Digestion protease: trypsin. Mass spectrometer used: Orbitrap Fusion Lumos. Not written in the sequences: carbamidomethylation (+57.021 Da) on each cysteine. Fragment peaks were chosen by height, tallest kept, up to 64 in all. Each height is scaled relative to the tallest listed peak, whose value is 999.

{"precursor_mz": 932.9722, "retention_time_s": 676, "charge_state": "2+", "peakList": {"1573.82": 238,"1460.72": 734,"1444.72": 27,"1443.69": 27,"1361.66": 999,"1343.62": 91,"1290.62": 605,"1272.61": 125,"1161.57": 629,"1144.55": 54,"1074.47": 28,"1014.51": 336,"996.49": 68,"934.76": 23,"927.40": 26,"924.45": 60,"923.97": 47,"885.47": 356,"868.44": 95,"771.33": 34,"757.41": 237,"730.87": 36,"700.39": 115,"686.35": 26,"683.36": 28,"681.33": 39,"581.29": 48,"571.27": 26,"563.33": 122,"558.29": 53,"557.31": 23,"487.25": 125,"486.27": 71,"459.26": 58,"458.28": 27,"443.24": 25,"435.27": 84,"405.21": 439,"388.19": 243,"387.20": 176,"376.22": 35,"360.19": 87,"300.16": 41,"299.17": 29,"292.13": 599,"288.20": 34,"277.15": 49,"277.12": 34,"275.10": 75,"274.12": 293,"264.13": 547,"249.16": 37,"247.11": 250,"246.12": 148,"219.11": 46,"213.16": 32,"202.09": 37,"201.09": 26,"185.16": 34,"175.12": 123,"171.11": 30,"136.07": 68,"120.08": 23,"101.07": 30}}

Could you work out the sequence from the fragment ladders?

With a charge of 2+, the precursor at m/z 932.9722 amounts to 1863.930 Da as a neutral molecule.

From the C-terminus, the y series, with water plus one proton (19.018) as its origin:
y1 175.12: +156.10 = R
y2 288.20: +113.08 = L/I
y3 435.27: +147.07 = F
y4 563.33: +128.06 = Q
y5 700.39: +137.06 = H
y6 757.41: +57.02 = G
y7 885.47: +128.06 = Q
y8 1014.51: +129.04 = E
y9 1161.57: +147.06 = F
y10 1290.62: +129.05 = E
y11 1361.66: +71.04 = A
y12 1460.72: +99.06 = V
y13 1573.82: +113.10 = L/I
End of the y ladder to MH+: 291.12 = a gap that could be Q + Y

Take a proton (1.007) as the start and read the b series from the N-terminus:
b2 292.13: +291.12 = a gap that could be Q + Y
b3 405.21: +113.08 = L/I

Combined: {291.12}LVAEFEQGHQFLR. These steps give only the mass of each gap. Leu and Ile weigh the same, so both are written L.

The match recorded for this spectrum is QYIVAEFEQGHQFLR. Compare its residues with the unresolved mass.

The gap of 291.12 is QY, calculated 291.122.
Calculated mass 1863.927 Da; observed 1863.930 Da.

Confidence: near certain, 99%
Identified fragments:
y1	175.12
y2	288.20
y3	435.27
y4	563.33
y5	700.39
y6	757.41
y7	885.47
y7^2	443.24
y8	1014.51
y9	1161.57
y9^2	581.29
y10	1290.62
y11	1361.66
y11^2	681.33
y12	1460.72
y12^2	730.87
y13	1573.82
b2	292.13
b3	405.21
y5-17	683.36
y7-17	868.44
y9-17	1144.55
y10-18	1272.61
y12-17	1443.69
b2-18	274.12
b2-17	275.10
b3-18	387.20
b3-17	388.19
b4-18	486.27
b4-17	487.25
b5-18	557.31
b5-17	558.29
b6-18	686.35
a1	101.07
a2	264.13
p-18^2	923.97
p-17^2	924.45
int. VA	171.11
int. IV-28	185.16
int. AE	201.09
int. IV	213.16
int. YI-28	249.16
int. EF	277.12
int. YI	277.15
int. VAE	300.16
int. YIV	376.22
imm(F)	120.08
imm(Y)	136.07